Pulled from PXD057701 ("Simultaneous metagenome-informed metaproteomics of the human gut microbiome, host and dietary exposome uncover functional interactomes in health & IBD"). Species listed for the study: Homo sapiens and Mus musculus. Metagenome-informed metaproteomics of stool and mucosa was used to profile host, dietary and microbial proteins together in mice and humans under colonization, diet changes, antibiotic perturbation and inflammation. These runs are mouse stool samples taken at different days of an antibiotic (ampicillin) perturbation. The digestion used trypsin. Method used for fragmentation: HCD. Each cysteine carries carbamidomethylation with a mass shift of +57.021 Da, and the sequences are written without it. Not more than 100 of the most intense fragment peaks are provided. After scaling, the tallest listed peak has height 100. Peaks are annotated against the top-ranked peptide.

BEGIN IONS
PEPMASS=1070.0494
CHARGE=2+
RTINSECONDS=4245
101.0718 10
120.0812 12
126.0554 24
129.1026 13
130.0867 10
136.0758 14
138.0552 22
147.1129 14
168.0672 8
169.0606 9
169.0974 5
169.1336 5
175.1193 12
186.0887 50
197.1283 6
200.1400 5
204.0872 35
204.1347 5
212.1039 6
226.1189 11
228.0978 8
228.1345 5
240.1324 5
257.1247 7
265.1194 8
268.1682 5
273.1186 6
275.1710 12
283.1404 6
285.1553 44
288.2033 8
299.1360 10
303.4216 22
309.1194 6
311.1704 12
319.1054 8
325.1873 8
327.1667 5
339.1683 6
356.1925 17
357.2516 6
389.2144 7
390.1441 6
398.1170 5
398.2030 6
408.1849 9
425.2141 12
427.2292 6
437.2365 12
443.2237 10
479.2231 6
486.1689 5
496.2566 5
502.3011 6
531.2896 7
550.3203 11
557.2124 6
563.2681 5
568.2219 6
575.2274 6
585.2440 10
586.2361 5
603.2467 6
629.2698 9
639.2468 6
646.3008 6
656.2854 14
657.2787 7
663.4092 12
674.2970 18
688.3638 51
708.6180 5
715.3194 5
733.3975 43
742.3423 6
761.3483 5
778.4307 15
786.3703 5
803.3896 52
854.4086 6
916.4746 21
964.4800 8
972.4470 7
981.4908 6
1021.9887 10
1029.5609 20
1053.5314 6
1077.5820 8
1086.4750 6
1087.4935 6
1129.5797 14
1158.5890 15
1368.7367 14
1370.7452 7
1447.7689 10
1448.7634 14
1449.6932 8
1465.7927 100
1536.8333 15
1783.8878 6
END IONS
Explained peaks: 147.11 (y1), 275.17 (y3), 389.21 (y4), 502.30 (y5), 688.36 (y7), 803.39 (y8), 916.47 (y9), 1029.56 (y10), 1158.59 (y11), 1368.74 (y13), 1465.79 (y14), 733.40 (y14²⁺), 1536.83 (y15), 1783.89 (y17), 186.09 (b2), 285.16 (b3), 356.19 (b4), 443.22 (b5), 674.30 (b7), 981.49 (b10), 129.10 (y1-H2O), 130.09 (y1-NH3), 200.14 (y2-H2O), 786.37 (y8-NH3), 1447.77 (y14-H2O), 1448.76 (y14-NH3), 169.06 (b2-NH3), 339.17 (b4-NH3), 425.21 (b5-H2O), 585.24 (b6-H2O), 586.24 (b6-NH3), 656.29 (b7-H2O), 646.30 (a7), 169.10 (internal AP), 228.13 (internal QV), 319.11 (internal ASC), 390.14 (internal ASCA), 437.24 (internal PPLE), 550.32 (internal PPLEI), 663.41 (internal PPLEIL), 101.07 (immonium Q)
Proposed sequence: GQVASCAPPLEILN[Deamidated]GEINGAK [0.99]
Monoisotopic mass: 2138.0678 Da
Mass error: +7.7 ppm
Matched intensity: 58%
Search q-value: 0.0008
Protein: Complement factor H (Cfh, P06909)
Protein's organism: Mus musculus